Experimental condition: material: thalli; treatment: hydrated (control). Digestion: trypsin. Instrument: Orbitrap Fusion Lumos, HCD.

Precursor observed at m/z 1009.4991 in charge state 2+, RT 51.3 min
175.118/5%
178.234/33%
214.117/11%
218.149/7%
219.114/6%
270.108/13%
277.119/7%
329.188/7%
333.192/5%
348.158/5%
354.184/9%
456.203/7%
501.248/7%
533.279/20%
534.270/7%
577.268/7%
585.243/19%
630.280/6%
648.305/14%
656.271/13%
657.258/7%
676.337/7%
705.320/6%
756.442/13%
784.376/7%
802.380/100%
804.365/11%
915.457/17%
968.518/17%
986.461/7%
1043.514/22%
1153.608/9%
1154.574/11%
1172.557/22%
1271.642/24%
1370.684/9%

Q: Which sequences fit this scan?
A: AAAFESAVVEGALPGDWEAK
Certainty: 99%

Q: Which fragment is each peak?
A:
218.149,y2
533.279,y4
705.320,y6
802.380,y7
915.457,y8
1043.514,y10
1172.557,y11
1271.642,y12
214.117,b3
577.268,b6
648.305,b7
1370.684,b15
329.188,y3-H2O
784.376,y7-H2O
630.280,b7-H2O
219.114,int. AF
270.108,int. PGD
277.119,int. FE
348.158,int. AFE
656.271,int. PGDWEA